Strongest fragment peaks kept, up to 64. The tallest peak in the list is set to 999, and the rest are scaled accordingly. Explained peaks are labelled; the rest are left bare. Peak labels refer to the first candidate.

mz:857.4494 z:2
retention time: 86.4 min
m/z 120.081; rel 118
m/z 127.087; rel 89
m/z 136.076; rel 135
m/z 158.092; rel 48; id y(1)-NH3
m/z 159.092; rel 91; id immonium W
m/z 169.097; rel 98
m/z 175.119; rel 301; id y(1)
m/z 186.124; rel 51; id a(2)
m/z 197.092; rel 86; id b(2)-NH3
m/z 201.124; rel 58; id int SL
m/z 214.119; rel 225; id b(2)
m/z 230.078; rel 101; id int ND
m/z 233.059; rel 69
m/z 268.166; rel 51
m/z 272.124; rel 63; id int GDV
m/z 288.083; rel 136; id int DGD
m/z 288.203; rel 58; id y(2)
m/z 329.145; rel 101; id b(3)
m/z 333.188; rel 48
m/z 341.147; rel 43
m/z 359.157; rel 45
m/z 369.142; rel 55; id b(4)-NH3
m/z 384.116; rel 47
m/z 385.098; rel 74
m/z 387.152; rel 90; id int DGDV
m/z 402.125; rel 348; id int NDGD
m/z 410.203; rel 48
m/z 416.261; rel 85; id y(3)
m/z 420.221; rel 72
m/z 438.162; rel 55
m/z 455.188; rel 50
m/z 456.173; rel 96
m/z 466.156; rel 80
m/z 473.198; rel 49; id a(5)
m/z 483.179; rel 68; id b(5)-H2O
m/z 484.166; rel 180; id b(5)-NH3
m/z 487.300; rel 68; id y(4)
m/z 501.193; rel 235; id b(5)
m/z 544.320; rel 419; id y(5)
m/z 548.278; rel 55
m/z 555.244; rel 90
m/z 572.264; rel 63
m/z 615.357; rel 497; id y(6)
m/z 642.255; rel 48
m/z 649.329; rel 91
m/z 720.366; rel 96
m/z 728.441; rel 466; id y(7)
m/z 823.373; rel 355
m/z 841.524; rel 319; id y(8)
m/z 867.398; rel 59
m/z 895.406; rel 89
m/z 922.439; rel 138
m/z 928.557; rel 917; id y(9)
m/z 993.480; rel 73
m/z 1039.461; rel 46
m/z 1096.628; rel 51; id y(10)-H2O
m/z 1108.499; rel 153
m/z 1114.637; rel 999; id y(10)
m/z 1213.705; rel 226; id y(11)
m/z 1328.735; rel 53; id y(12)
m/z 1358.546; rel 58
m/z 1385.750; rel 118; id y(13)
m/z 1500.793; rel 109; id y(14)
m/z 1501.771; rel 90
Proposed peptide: VNDGDVWSLLAGAQLR (99%)
Calculated mass: 1712.8846 Da | Error: -0.2 ppm | Matched intensity: 71% | Residues whose order the peaks leave open: V1-N2

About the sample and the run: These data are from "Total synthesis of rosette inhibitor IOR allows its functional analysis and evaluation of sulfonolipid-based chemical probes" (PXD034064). The proteins underwent trypsin digestion.